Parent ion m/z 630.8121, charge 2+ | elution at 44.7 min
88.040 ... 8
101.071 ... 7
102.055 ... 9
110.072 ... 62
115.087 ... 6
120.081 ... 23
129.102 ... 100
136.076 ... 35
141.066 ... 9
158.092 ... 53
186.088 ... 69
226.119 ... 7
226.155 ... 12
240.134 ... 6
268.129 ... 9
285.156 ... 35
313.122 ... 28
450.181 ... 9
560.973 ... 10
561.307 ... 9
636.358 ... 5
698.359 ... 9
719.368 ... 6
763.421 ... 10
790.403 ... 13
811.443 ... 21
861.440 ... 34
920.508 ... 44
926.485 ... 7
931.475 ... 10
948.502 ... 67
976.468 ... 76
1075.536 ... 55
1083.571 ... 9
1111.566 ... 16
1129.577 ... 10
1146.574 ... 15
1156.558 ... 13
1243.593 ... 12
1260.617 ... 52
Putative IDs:
1. NAVDAARLHYM 0.99
Molecular formula: C54H85N17O16S; Mass error: +1.2 ppm; Explained intensity: 74%; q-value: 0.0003; Taxon: Homo sapiens
Peak assignments:
D immonium	88.04
H immonium	110.07
Y immonium	136.08
a_2	158.09
b_2	186.09
b_3-NH3	268.13
b_3	285.16
y_2	313.12
y_3	450.18
b_7	698.36
y_5	719.37
y_6	790.40
b_8	811.44
y_7	861.44
a_9	920.51
b_9-NH3	931.48
b_9	948.50
y_8	976.47
y_9	1075.54
a_10	1083.57
b_10	1111.57
y_10	1146.57
precursor	1260.62

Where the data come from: Species in the dataset: Homo sapiens and Human immunodeficiency virus 1. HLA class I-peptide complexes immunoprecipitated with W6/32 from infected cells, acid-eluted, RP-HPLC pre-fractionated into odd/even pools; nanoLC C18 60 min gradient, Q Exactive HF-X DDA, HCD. Recorded for this sample: strain: CD4.221-C*12:02; material: B lymphoblastoid cells; treatment: HIV-1 NL4-3 PolV472A infection; genotype: virus Pol V472A mutant; time: 3 days post infection; extract: HLA class I peptides (W6/32 immunoprecipitation); fraction: even fraction pool. No protease digestion was performed before the peptides were measured.